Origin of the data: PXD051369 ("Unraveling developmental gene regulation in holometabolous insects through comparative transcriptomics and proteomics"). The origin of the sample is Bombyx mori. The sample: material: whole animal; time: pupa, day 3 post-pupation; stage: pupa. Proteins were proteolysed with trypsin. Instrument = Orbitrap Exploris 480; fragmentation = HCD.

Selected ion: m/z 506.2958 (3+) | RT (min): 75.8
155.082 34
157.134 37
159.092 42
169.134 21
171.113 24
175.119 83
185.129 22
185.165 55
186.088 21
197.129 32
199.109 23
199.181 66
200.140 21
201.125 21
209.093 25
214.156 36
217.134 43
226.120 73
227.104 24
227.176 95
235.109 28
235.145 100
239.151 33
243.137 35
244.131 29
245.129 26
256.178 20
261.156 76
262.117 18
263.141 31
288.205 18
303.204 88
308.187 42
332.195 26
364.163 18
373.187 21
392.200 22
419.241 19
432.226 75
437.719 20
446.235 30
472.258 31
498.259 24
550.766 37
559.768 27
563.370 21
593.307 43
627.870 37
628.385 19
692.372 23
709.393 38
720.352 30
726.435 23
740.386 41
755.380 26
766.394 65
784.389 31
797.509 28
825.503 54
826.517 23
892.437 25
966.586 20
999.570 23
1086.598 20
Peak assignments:
- y2 +NK, 261.156
- y3 +A, 332.195
- y4 +N, 446.235
- y5 +F, 593.307
- y6 +V, 692.372
- y9 +PPI, 999.570
- y11++ +VR, 627.870
- y12++ +Y, 709.393
- b2 +VY, 263.141
- b5++ +VRP, 308.187
- b7 +PI, 825.503
- y2-NH3, 244.131
- b2-H2O, 245.129
- a2, 235.145
- a7, 797.509
- YVR internal, 419.241
- VFNA internal, 432.226
ID: VYVRPPIVFNANK [0.99]
Modified residues: none
Monoisotopic mass: 1515.8562 Da
Mass error: +6.2 ppm
Explained intensity: 31%
Bonds covered: 9 of 12
Neutral mass: 1515.866 Da